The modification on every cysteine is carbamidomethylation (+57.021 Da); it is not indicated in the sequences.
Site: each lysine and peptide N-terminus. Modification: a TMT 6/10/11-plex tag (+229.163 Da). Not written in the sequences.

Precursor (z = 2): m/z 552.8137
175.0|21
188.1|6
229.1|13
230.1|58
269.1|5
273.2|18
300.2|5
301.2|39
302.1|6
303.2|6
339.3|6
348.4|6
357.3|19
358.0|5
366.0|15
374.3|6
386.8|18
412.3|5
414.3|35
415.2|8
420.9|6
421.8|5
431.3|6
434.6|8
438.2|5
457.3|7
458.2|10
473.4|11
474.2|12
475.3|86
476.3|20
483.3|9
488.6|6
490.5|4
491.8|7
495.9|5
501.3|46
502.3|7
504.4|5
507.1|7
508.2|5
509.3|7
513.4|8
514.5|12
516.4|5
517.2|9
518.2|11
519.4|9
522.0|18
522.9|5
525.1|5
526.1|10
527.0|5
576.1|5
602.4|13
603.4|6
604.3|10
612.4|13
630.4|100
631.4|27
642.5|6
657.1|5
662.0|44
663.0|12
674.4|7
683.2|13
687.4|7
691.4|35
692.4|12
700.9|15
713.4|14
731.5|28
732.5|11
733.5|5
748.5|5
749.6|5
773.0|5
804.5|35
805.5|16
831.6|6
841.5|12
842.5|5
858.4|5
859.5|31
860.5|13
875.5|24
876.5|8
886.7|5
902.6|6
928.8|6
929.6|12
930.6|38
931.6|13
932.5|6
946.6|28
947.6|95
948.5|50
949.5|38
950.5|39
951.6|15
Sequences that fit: {"ALSETQAR": "99%"}
Monoisotopic mass: 1103.6138 Da | Backbone bonds with an ion: 7 of 7 | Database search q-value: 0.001 | Taxon: Pelagomonas calceolata | Measured neutral mass: 1103.613 Da
Explained peaks: 630.4 is b4 | 475.3 is y4 | 501.3 is b3 | 301.2 is b1 | 930.6 is b7 | 414.3 is b2 | 691.4 is y6 | 804.5 is y7 | 859.5 is b6 | 731.5 is b5 | 631.4 is b4 isotope | 175.0 is y1 | 476.3 is y4 isotope | 357.3 is y3-NH3 | 273.2 is a1 | 805.5 is y7 isotope | 713.4 is b5-H2O | 602.4 is a4 | 931.6 is b7 isotope | 612.4 is b4-H2O | 860.5 is b6 isotope | 692.4 is y6 isotope | 841.5 is b6-H2O | 473.4 is a3 | 732.5 is b5 isotope | 604.3 is y5 | 458.2 is y4-NH3 | 483.3 is b3-H2O | 415.2 is b2 isotope | 457.3 is y4-H2O | 674.4 is y6-NH3 | 502.3 is b3 isotope | 374.3 is y3

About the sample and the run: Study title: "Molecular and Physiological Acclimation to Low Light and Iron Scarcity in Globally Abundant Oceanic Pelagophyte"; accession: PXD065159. Taxon: Pelagomonas calceolata. The sample: strain: CCMP1756; material: cells; medium: Aquil synthetic seawater; mixed conditions: iron replete, deplete and resupply at high and low light, day and night, plus pooled reference; fraction: 3. Cleaved with trypsin. Instrument used: LTQ Orbitrap Velos. Fragmentation used: CID. Expect fragment mass errors of up to 0.5 m/z.